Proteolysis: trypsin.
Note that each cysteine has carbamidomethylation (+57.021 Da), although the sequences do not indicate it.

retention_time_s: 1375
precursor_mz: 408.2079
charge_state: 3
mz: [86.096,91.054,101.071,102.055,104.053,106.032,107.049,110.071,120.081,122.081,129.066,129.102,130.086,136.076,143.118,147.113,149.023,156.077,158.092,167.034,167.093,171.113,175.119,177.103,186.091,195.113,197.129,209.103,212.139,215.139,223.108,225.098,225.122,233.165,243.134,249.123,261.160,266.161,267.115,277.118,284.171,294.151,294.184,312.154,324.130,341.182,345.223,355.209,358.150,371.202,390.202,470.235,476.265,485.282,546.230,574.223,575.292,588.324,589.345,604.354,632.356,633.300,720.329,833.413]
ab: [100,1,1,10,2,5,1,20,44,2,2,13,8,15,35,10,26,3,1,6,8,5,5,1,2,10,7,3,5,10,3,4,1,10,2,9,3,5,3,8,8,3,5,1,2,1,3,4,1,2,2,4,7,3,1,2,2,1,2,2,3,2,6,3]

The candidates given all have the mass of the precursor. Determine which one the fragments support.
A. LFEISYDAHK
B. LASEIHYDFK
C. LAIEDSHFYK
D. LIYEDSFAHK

LFEISYDAHK, listed as A. Ion matches (b and y): 9 for A, 2 for B, 1 for C and 3 for D.

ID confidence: almost certain
Assignments: 147.113 y1, 284.171 y2, 355.209 y3, 470.235 y4, 633.300 y5, 720.329 y6, 833.413 y7, 261.160 b2, 390.202 b3, 129.102 y1-H2O, 130.086 y1-NH3, 266.161 y2-H2O, 233.165 a2, 209.103 int(AH), 215.139 int(EI-CO), 225.122 int(EI-H2O), 243.134 int(EI), 249.123 int(FE-CO), 277.118 int(FE), 324.130 int(DAH), 86.096 imm L/I, 102.055 imm E, 110.071 imm H, 120.081 imm F, 136.076 imm Y